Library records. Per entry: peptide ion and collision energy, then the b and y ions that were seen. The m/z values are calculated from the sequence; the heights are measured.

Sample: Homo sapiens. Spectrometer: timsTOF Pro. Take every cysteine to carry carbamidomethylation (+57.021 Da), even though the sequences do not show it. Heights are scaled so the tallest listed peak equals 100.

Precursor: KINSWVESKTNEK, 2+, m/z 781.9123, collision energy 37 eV
242.186	70	b2
276.155	26	y2
356.229	27	b3
390.198	57	y3
443.261	86	b4
491.246	57	y4
629.341	13	b5
728.409	100	b6
835.416	47	y7
857.452	12	b7
1173.626	24	b10
1321.638	40	y11

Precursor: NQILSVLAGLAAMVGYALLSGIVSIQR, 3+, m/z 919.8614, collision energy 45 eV
243.109	49	b2
356.193	25	b3
416.262	47	y3
469.277	70	b4
503.294	100	y4
602.362	44	y5
715.446	39	y6
772.468	91	y7
839.499	56	b8
859.500	39	y8
896.520	18	b9
972.584	77	y9
1151.678	40	b12
1376.790	19	y13

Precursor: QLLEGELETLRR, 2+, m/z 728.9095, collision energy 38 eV
242.150	100	b2
355.234	46	b3
484.277	44	b4
545.352	22	y4
670.341	82	b6
674.394	98	y5
783.425	24	b7
1102.585	20	y9
1328.753	72	y11

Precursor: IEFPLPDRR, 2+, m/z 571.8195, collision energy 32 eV
243.134	79	b2
331.220	39	y2
390.202	89	b3
487.255	84	b4
543.300	77	y4
656.384	90	y5
753.437	87	y6
812.419	39	b7
1029.548	100	y8

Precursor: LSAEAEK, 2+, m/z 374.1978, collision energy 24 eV
276.155	53	y2
347.193	65	y3
476.235	66	y4
547.272	100	y5
634.304	74	y6

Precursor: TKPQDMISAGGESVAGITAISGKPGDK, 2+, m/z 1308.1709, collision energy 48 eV
416.214	100	y4
570.288	100	b5
688.362	15	y7
801.446	71	y8
973.531	34	y10

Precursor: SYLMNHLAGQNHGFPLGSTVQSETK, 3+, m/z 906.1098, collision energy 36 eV
248.160	72	y2
251.103	100	b2
364.187	75	b3
464.235	54	y4
495.227	34	b4
573.804	14	y11²⁺
592.294	38	y5
609.270	56	b5
683.820	62	b12²⁺
691.362	33	y6
712.330	12	b13²⁺
744.378	44	y14²⁺
746.329	79	b6
785.865	55	b14²⁺
792.410	13	y7
801.400	12	y15²⁺
834.391	80	b15²⁺
859.413	55	b7
890.933	65	b16²⁺
929.458	12	y18²⁺
930.450	13	b8
936.463	33	y9
986.000	34	y19²⁺
987.472	18	b9
1013.484	54	b19²⁺
1054.530	52	y20²⁺
1063.018	46	b20²⁺
1111.551	29	y21²⁺
1146.600	41	y11
1170.563	12	b22²⁺
1177.071	52	y22²⁺
1235.084	28	b23²⁺
1285.608	13	b24²⁺